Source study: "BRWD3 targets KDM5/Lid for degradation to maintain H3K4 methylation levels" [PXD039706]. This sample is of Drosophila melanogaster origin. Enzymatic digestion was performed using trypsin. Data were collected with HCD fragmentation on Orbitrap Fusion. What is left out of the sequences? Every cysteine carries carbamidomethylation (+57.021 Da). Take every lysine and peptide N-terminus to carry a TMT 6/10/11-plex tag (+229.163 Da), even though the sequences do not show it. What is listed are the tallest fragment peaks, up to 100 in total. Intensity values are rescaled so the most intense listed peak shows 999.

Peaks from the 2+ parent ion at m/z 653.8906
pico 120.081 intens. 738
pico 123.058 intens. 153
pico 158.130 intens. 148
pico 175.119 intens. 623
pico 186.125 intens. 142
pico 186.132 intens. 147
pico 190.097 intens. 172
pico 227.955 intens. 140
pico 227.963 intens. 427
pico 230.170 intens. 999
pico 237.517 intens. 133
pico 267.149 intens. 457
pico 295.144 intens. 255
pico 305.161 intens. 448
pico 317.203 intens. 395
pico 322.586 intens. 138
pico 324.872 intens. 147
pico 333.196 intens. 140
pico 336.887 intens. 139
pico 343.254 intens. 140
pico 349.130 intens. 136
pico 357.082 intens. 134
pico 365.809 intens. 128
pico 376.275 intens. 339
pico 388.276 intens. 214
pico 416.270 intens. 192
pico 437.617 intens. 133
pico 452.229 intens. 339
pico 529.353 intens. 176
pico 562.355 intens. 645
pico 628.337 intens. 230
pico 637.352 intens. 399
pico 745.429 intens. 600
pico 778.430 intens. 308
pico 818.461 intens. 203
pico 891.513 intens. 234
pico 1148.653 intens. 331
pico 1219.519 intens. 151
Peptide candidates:
- SVITDWK, probability 98%
PTMs: only the fixed ones; Chemical formula: C55[13C]8H101N11[15N]2O16; Bond coverage: 5 of 6
Peak labels: 230.170 intact tag; 562.355 y2; 745.429 b5; 317.203 b1; 376.275 y1; 778.430 y4; 891.513 y5; 388.276 a2; 416.270 b2; 529.353 b3